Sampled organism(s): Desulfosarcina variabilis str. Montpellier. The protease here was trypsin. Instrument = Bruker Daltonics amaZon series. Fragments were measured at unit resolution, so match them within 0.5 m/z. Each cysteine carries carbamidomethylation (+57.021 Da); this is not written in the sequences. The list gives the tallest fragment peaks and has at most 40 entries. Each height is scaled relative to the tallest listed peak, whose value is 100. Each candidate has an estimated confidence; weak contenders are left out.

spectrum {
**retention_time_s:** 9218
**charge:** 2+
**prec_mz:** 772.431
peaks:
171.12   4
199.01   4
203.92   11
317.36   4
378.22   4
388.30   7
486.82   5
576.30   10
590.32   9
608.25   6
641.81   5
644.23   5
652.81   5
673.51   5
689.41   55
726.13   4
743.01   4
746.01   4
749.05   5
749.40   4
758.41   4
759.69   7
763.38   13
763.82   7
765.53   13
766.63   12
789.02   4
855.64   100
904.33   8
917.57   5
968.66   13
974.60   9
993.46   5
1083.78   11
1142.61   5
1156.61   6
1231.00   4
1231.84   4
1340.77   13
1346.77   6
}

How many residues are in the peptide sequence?
Peptide length = 14 residues.

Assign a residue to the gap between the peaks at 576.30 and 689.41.
The step is 113.11; leucine or isoleucine (L/I) has residue mass 113.08 and matches it.

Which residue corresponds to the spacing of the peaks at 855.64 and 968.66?
Difference 113.02, in line with leucine or isoleucine (L/I) (residue mass 113.08).

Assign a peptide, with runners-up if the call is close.
VVDFDIPQELAIGK
Confidence: secure, 99%

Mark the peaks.
317.36: y3; 388.30: y4; 855.64: y8; 968.66: y9; 1083.78: y10; 673.51: y12 2+; 576.30: b5; 689.41: b6; 1156.61: b10; 1340.77: b12; 171.12: a2; 763.38: p-H2O 2+

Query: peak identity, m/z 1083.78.
m/z 1083.78: y10, the last 10 residues (DIPQELAIGK), charge 1+.

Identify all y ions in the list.
y3, y4, y8, y9, y10 and y12.

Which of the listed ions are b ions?
b5, b6, b10 and b12.